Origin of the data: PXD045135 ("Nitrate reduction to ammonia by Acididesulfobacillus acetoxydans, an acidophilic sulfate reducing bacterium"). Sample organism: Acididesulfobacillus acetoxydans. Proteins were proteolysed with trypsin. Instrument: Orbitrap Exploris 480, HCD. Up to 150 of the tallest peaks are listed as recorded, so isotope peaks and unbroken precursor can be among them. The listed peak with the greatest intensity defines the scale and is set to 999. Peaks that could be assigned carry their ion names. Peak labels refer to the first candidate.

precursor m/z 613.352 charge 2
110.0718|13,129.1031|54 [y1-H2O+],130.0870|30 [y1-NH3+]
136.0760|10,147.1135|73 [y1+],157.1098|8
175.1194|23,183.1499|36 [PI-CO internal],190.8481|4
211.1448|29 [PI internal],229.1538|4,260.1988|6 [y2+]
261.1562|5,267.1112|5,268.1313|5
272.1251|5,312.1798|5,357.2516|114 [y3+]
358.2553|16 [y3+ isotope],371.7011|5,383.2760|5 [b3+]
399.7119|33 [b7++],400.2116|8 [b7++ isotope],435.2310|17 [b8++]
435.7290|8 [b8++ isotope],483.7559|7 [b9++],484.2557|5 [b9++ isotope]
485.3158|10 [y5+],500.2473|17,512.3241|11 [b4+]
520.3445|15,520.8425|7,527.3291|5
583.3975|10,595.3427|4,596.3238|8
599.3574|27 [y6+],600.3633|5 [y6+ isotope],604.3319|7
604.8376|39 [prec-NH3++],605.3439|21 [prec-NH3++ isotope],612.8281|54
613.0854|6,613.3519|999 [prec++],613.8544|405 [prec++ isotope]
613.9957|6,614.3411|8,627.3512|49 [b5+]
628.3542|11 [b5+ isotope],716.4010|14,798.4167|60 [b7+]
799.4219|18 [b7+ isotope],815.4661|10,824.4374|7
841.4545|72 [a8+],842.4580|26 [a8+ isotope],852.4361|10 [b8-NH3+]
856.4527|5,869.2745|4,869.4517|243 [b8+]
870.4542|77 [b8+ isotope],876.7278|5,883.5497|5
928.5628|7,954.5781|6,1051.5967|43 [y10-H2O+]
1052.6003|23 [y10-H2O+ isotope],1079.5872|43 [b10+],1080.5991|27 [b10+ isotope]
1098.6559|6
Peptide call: RILEDNGAPIK
Confidence in the match: secure, 99%
Mods: none
Elemental formula: C53H92N16O17
Share of listed intensity explained: 90%
Bond coverage: 8 of 10
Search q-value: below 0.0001
Protein match: Pyruvate kinase (DEACI_2592, A0A8S0WZE6)
Position in protein: 204-214
Neutral mass: 1224.689 Da